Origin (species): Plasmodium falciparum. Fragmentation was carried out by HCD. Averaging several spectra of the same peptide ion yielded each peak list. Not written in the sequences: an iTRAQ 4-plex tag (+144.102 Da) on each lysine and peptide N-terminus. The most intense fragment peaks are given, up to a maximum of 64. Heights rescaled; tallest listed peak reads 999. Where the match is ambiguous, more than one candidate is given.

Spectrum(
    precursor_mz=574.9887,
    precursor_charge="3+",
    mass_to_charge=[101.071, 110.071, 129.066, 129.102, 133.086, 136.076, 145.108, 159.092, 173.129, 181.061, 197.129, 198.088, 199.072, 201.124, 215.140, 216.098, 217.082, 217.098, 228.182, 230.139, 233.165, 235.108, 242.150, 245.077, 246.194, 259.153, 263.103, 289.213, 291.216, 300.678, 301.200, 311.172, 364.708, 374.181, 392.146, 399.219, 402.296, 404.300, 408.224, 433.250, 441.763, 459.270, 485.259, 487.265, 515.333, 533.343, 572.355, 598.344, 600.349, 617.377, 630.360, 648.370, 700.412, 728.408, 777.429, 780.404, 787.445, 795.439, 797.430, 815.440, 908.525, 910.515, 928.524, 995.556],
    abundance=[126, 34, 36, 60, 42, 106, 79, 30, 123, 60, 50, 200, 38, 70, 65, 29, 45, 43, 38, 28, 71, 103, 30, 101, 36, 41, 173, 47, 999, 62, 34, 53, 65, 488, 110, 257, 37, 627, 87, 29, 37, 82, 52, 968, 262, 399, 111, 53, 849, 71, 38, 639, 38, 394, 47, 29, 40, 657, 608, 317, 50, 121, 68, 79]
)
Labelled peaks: 291.216 -> y1; 404.300 -> y2; 533.343 -> y3; 648.370 -> y4; 795.439 -> y5; 908.525 -> y6; 995.556 -> y7; 259.153 -> b1; 374.181 -> b2; 487.265 -> b3; 600.349 -> b4; 728.408 -> b5; 815.440 -> b6; 928.524 -> b7; 515.333 -> y3-18; 630.360 -> y4-18; 777.429 -> y5-18; 797.430 -> b6-18; 910.515 -> b7-18; 459.270 -> a3; 572.355 -> a4; 700.412 -> a5; 787.445 -> a6; 173.129 -> internal-SL-28; 198.088 -> internal-QS-18; 201.124 -> internal-SL; 216.098 -> internal-QS; 217.082 -> internal-DE-28; 235.108 -> internal-FD-28; 242.150 -> internal-LQ; 245.077 -> internal-DE; 263.103 -> internal-FD; 392.146 -> internal-FDE; 101.071 -> immonium Q; 145.108 -> cleaved tag
Rank 1: NDLLQSLFDEIK
How sure: 99%
Modifications: only the fixed ones; Explained intensity: 85%; Backbone bonds with an ion: 11 of 11; Order not fixed by the main ion series: none